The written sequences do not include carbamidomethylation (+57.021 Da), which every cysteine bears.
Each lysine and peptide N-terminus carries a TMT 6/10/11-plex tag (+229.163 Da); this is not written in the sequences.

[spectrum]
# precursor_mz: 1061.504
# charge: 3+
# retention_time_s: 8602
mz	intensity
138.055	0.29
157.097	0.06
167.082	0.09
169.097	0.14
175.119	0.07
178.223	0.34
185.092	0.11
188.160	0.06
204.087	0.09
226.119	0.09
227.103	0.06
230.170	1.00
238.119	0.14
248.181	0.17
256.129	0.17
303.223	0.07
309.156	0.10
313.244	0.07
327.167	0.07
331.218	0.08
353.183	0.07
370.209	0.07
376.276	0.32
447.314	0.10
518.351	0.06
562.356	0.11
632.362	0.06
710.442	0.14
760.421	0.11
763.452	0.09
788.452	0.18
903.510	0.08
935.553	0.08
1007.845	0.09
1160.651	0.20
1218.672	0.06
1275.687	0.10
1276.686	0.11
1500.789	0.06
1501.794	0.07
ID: TM[Oxidation]FAQVES[Phospho]DDEESKNEPEWK - outside chance, 30%; else TM[Oxidation]FAQVESDDEES[Phospho]KNEPEWK - outside chance, 25%; else other - uncertain, 45%
The site of the modification is ambiguous.
Measured neutral mass: 3181.490 Da
Fragment ions (first sequence): 230.17 (intact tag); 303.22 (a1); 331.22 (b1); 376.28 (y1); 562.36 (y2); 632.36 (b4-CH4SO); 760.42 (b5-CH4SO); 788.45 (y4)

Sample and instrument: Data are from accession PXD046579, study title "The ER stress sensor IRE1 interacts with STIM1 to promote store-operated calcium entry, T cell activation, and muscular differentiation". The sample was prepared from Mus musculus. Conditions of this sample: strain: mouse embryonic fibroblasts; material: cells; medium: 25 mM glucose medium; extract: Fe-NTA phosphopeptide enrichment; mixed genotypes: IRE1 knockout and IRE1 knockout with IRE1-HA re-expression. The enzyme used for digestion was trypsin. The mass spectrometer used was Orbitrap Fusion Lumos, with HCD as the fragmentation method.